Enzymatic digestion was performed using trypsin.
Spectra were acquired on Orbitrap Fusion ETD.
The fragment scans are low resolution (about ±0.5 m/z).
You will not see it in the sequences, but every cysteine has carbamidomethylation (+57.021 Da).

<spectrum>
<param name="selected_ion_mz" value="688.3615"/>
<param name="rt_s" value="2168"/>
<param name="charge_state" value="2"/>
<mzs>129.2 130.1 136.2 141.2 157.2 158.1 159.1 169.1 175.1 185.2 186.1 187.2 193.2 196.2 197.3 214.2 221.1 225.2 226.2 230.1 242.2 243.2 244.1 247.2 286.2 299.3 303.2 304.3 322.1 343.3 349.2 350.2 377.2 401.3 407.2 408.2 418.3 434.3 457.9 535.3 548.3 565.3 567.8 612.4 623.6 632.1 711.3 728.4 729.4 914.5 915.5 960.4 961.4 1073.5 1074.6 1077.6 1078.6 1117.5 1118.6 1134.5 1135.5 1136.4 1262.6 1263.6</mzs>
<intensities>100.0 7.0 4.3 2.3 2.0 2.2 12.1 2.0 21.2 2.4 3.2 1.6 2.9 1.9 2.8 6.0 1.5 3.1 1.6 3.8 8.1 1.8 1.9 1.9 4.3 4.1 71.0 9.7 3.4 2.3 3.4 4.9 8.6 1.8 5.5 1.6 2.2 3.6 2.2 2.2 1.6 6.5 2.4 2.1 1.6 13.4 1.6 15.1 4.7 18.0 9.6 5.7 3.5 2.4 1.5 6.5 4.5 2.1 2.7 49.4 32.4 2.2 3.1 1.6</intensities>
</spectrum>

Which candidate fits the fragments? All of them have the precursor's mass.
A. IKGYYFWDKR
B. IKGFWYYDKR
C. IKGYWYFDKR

C; IKGYWYFDKR.

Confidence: very strong, 99%
Marked peaks: 136.2 immonium Y, 157.2 y(1)-18, 158.1 y(1)-17, 159.1 immonium W, 175.1 y(1), 214.2 a(2), 225.2 b(2)-17, 242.2 b(2), 286.2 y(2)-17, 299.3 b(3), 303.2 y(2), 418.3 y(3), 434.3 a(4), 457.9 y(6)^2+, 548.3 y(4)-17, 565.3 y(4), 567.8 y(8)^2+, 632.1 y(9)^2+, 728.4 y(5), 729.4 y(5) isotope, 914.5 y(6), 915.5 y(6) isotope, 1073.5 b(8), 1074.6 b(8) isotope, 1077.6 y(7), 1078.6 y(7) isotope, 1117.5 y(8)-17, 1134.5 y(8), 1135.5 y(8) isotope, 1262.6 y(9), 1263.6 y(9) isotope